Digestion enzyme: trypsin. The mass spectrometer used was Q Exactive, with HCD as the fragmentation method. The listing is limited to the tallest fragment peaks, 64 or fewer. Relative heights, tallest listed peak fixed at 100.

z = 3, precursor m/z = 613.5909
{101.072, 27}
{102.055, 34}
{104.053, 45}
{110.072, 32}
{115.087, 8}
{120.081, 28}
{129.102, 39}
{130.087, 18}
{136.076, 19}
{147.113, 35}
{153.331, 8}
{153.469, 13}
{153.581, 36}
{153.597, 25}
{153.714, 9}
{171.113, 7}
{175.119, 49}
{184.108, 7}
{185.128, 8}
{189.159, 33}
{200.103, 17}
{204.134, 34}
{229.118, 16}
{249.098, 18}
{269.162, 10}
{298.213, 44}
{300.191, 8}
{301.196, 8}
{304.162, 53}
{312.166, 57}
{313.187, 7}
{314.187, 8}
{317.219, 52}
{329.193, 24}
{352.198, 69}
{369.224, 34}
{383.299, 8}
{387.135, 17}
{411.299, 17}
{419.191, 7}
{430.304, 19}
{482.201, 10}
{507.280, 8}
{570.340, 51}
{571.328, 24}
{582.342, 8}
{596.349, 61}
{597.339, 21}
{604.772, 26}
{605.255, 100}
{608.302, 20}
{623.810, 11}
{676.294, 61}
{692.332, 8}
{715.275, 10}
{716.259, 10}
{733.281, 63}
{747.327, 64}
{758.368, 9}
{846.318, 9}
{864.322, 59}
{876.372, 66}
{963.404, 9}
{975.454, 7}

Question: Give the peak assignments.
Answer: a1 101.072; immonium E 102.055; immonium M 104.053; y1 175.119; int AAG 200.103; y2 304.162; b3-NH3 387.135; y3 419.191; y5 605.255; y6 676.294; b6-H2O 715.275; b6-NH3 716.259; b6 733.281; y7 747.327; b7-H2O 846.318; b7 864.322; y8 876.372; b8 963.404; y9 975.454

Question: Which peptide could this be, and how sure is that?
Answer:
#1 QQM[Oxidation]AEEMVEAAGEDER | 0.99

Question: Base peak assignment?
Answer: m/z 605.255: y5, the last 5 residues (GEDER), charge 1+.

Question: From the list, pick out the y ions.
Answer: y1, y2, y3, y5, y6, y7, y8 and y9.